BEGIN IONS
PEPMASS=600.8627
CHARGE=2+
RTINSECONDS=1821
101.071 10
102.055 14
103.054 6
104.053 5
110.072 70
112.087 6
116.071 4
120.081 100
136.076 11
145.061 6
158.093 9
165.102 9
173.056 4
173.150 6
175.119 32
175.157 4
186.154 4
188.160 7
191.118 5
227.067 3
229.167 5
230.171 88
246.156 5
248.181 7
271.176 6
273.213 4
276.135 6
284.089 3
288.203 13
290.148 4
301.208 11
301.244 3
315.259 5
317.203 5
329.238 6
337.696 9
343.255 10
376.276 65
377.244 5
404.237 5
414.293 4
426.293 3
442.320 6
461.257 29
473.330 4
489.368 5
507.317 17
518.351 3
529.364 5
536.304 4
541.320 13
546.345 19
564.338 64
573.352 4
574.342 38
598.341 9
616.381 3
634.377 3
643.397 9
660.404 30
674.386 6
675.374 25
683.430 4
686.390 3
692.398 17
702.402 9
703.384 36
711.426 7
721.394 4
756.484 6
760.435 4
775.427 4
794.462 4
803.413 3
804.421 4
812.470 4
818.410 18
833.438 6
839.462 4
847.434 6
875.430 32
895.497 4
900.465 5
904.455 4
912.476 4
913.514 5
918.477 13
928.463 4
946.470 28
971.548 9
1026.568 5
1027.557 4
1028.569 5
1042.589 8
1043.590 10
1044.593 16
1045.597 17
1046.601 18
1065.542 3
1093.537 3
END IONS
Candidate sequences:
1. [TMT6plex]-PVDGLTTLR [85%]
2. something else [15%]
Mods: a TMT 6/10/11-plex tag on the N-terminus | Formula: C50[13C]4H94N13[15N]O16 | Calculated mass: 1199.7077 Da | Mass error: +2.6 ppm | Bond coverage: 7 of 8 | Neutral mass: 1199.711 Da | Residues the ladder does not order: P1-V2
What each peak is: 112.087 [imm(R-NH3)], 158.093 [y1-NH3], 175.119 [y1], 230.171 [intact tag], 271.176 [y2-NH3], 288.203 [y2], 426.293 [b2], 541.320 [b3], 598.341 [b4], 660.404 [y6], 683.430 [a5], 711.426 [b5], 775.427 [y7], 794.462 [b6-H2O], 812.470 [b6], 895.497 [b7-H2O], 913.514 [b7]

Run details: The origin of the sample is Homo sapiens. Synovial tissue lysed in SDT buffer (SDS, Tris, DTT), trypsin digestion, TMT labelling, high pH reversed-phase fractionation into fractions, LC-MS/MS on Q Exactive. Experimental condition: run type: fraction series; material: synovial tissue; mixed groups: rheumatoid arthritis pools and osteoarthritis pools; extract: high pH reversed-phase peptide fraction. The proteins had been digested by trypsin. The measurements used Q Exactive as the mass spectrometer and HCD for fragmentation.